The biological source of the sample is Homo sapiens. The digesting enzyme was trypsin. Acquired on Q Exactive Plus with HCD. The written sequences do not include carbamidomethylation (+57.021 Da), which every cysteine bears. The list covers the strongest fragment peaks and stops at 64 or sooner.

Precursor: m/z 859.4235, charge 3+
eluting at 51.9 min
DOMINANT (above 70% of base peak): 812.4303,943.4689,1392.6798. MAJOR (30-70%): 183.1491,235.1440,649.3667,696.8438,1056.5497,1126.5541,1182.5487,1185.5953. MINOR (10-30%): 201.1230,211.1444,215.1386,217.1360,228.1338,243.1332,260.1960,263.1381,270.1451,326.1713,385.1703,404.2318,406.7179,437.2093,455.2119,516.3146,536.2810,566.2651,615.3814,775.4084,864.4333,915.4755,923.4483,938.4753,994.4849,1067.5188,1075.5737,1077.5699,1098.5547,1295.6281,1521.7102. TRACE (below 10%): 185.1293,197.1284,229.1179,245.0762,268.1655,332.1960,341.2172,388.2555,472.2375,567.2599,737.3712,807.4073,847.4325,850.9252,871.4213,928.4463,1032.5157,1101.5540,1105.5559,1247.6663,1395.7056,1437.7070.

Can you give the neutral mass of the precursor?
It comes to 2575.249 Da, via (m/z − 1.00728) × 3.

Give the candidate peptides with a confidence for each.
* KGFEVIYMSEPIDEYCVQQLK (90%)

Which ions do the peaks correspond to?
260.1960 [y2], 388.2555 [y3], 516.3146 [y4], 615.3814 [y5], 775.4084 [y6], 938.4753 [y7], 1067.5188 [y8], 1182.5487 [y9], 1295.6281 [y10], 1392.6798 [y11], 696.8438 [y11(2+)], 1521.7102 [y12], 326.1713 [int(PID)], 455.2119 [int(EPID)]

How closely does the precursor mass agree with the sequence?
Error +5.7 ppm vs. calculated m/z 859.4186.

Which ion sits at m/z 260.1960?
m/z 260.1960, ion y2, the last 2 residues (LK), charge 1+.

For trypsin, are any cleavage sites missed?
Missed cleavage count: 1; located after K1.

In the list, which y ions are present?
y2, y3, y4, y5, y6, y7, y8, y9, y10, y11 and y12.